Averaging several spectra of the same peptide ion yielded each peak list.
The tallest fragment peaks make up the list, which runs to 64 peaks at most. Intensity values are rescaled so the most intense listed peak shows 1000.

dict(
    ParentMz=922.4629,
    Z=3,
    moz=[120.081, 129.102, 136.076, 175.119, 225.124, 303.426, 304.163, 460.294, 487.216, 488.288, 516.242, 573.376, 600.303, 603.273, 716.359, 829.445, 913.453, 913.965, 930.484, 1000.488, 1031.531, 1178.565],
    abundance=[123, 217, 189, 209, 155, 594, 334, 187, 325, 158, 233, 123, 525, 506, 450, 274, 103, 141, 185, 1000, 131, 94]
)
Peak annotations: 175.119 (y1), 304.163 (y2), 516.242 (y4), 603.273 (y5), 716.359 (y6), 829.445 (y7), 930.484 (y8), 1031.531 (y9), 1178.565 (y10), 460.294 (b4), 573.376 (b5), 913.453 (y8-NH3), 120.081 (imm F), 136.076 (imm Y)
Likeliest peptide: IKAFLPIYDFSYEM[Oxidation]TTLLSPDER
Certainty: secure, 99%
Other possibilities: none
Modified residues: oxidation on M14 | Theoretical neutral mass: 2764.3670 Da | Explained intensity: 50% | From protein: Universal stress protein E (uspE, P0AAC0) | Taxon: Escherichia coli

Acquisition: Origin (species): Escherichia coli. Fragmentation type: HCD.